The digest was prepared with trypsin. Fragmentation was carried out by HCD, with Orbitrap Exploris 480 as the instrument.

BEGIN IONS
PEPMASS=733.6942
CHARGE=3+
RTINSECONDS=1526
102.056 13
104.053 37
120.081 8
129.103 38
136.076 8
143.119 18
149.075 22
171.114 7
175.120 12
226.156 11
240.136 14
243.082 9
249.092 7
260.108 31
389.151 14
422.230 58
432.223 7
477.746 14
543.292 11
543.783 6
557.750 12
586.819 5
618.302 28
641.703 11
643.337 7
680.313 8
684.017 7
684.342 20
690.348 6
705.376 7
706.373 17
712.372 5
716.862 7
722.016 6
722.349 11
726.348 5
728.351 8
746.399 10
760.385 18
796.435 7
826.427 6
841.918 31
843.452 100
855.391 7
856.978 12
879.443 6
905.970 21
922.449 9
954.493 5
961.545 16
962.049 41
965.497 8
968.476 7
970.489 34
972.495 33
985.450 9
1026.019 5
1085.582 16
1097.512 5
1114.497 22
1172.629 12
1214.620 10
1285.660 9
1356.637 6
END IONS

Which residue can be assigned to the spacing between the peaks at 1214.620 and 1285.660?
Observed difference: 71.040. Matching residue: alanine (A). Residue mass: 71.037.

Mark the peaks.
* 175.120 = y(1)
* 432.223 = y(3)
* 618.302 = y(4)
* 746.399 = y(5)
* 843.452 = y(6)
* 422.230 = y(6)++
* 972.495 = y(7)
* 1085.582 = y(8)
* 543.292 = y(8)++
* 1214.620 = y(9)
* 1285.660 = y(10)
* 643.337 = y(10)++
* 716.862 = y(11)++
* 760.385 = y(12)++
* 841.918 = y(13)++
* 905.970 = y(14)++
* 970.489 = y(15)++
* 260.108 = b(2)
* 389.151 = b(3)
* 680.313 = b(5)
* 985.450 = b(8)
* 1114.497 = b(9)
* 557.750 = b(9)++
* 826.427 = y(6)-NH3
* 954.493 = y(7)-H2O
* 477.746 = y(7)-H2O++
* 243.082 = b(2)-NH3
* 226.156 = int PK
* 102.056 = imm E
* 104.053 = imm M
* 120.081 = imm F
* 136.076 = imm Y

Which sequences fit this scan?
MQEKYSFAEIEPKWQER
Est. probability: 99%

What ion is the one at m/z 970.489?
m/z 970.489 = y(15)++; the last 15 residues (EKYSFAEIEPKWQER), charge 2+.